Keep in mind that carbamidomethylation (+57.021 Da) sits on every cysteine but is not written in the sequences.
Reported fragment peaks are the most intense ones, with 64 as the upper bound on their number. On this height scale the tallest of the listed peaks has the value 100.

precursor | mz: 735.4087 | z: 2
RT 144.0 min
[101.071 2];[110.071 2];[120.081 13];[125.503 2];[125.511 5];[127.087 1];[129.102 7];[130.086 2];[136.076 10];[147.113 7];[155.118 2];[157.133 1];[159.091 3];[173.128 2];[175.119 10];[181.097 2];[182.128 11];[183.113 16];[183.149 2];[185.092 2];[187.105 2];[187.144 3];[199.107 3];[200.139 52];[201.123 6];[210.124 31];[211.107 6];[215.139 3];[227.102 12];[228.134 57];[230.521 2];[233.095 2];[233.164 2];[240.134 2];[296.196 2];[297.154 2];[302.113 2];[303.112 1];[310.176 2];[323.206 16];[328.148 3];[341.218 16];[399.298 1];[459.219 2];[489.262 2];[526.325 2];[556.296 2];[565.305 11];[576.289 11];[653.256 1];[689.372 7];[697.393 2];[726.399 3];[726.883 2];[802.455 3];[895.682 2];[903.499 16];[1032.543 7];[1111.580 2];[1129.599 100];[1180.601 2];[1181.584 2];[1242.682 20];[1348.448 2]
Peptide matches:
#1 QVIPETLLSWQR: secure
PTMs: none
Chemical formula: C67H108N18O19
Calculated monoisotopic mass: 1468.8038 Da
Mass error: -0.7 ppm
Explained intensity: 80%
Protein match: Phospholipase B-like 1 (PLBD1, Q6P4A8)
Observed mass: 1468.803 Da
Order not shown by the fragments: Q1-V2, W10-Q11
Peak annotations:
mz,ion
101.07,a1+
159.09,imm(W)
173.13,internal LS-CO
175.12,y1+
183.11,internal LS-H2O
187.14,internal TL-CO
199.11,internal PE-CO
200.14,a2+
201.12,internal LS
210.12,b2-H2O+
211.11,b2-NH3+
215.14,internal TL
227.10,internal PE
228.13,b2+
323.21,b3-H2O+
328.15,internal PET
341.22,b3+
489.26,y3+
556.30,y9-H2O++
565.31,y9++
576.29,y4+
689.37,y5+
726.40,parent-H2O++
802.46,y6+
903.50,y7+
1032.54,y8+
1111.58,y9-H2O+
1129.60,y9+
1242.68,y10+

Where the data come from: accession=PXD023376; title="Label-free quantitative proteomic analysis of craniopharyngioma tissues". Biological source: Homo sapiens. Experimental condition: material: tumor tissue; clinical group: papillary craniopharyngioma. Digest: trypsin. For these measurements the instrument was Q Exactive Plus and fragmentation was done by HCD.